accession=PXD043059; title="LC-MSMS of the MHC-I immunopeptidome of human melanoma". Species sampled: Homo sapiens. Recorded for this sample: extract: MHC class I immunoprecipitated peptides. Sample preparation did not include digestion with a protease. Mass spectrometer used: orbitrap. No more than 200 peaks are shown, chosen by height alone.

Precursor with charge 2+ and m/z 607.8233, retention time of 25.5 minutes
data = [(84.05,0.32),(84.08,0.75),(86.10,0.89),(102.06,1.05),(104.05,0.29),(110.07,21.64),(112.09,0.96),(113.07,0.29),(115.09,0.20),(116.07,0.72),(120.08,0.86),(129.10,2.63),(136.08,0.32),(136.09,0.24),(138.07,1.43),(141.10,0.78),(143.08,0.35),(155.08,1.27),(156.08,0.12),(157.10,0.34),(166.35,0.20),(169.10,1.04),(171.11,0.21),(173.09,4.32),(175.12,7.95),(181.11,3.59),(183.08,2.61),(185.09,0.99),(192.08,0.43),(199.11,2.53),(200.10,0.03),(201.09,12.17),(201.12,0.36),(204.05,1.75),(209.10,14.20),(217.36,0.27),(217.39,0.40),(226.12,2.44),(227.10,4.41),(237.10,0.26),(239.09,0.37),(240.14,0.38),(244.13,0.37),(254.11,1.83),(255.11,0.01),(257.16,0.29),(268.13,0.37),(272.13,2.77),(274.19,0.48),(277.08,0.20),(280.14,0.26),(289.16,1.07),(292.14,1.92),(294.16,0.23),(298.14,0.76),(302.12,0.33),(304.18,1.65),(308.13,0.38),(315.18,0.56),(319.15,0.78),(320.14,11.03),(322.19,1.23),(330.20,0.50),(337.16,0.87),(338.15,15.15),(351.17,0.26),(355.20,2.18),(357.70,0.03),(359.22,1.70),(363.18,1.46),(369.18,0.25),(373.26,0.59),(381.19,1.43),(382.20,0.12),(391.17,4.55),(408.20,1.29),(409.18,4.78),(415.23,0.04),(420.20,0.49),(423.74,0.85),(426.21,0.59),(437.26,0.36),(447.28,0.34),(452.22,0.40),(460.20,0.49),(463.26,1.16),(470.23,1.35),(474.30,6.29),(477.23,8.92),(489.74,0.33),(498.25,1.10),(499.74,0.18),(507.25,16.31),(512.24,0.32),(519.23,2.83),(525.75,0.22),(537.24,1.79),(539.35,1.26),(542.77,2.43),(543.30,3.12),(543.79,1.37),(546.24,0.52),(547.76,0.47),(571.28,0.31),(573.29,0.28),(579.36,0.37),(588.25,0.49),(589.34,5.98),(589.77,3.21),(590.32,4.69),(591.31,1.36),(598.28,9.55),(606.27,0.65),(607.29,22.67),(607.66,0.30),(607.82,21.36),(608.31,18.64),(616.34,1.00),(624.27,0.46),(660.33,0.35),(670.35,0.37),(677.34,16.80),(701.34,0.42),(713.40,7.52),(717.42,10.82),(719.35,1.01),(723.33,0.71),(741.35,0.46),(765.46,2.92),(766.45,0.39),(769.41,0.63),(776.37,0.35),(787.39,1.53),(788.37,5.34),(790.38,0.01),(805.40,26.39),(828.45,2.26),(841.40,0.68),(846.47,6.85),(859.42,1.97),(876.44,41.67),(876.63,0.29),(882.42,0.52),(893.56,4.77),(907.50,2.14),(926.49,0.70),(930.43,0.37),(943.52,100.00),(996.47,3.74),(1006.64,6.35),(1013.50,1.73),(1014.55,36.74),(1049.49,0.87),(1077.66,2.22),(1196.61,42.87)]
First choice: EAAPEKDTVVR
Estimated confidence: 99%
Theoretical neutral mass: 1213.6303 Da; Mass error: +1.5 ppm; Bonds covered: 10 of 10; Precursor neutral mass: 1213.632 Da
What each peak is: 943.52 -> y8+, 1014.55 -> y9+, 607.82 -> p++, 201.09 -> b2+, 717.42 -> y6+, 175.12 -> y1+, 846.47 -> y7+, 474.30 -> y4+, 589.34 -> y5+, 173.09 -> a2+, 543.30 -> y10++, 272.13 -> b3+, 183.08 -> b2-H2O+, 828.45 -> y7-H2O+, 355.20 -> PEK internal, 254.11 -> b3-H2O+, 359.22 -> y6++, 470.23 -> PEKD internal, 463.26 -> y8-H2O++, 102.06 -> a1+, 112.09 -> imm. R-NH3, 423.74 -> y7++, 298.14 -> APE internal, 84.08 -> imm. K-NH3, 723.33 -> b7-H2O+, 926.49 -> y8-NH3+, 373.26 -> y3+, 274.19 -> y2+, 741.35 -> b7+, 240.14 -> AAP internal, 244.13 -> a3+, 84.05 -> imm. E-H2O, 257.16 -> y2-NH3+, 351.17 -> b4-H2O+, 369.18 -> b4+, 255.11 -> b3-H2O+ M+1
Likely co-fragmented peptide: EAHAQSIGMNR (2+, m/z 607.29): 289.16 -> y2+, 338.15 -> b3+, 409.18 -> b4+, 420.20 -> y3+, 477.23 -> y4+, 537.24 -> b5+, 624.27 -> b6+, 677.34 -> y6+, 805.40 -> y7+, 876.44 -> y8+, 1013.50 -> y9+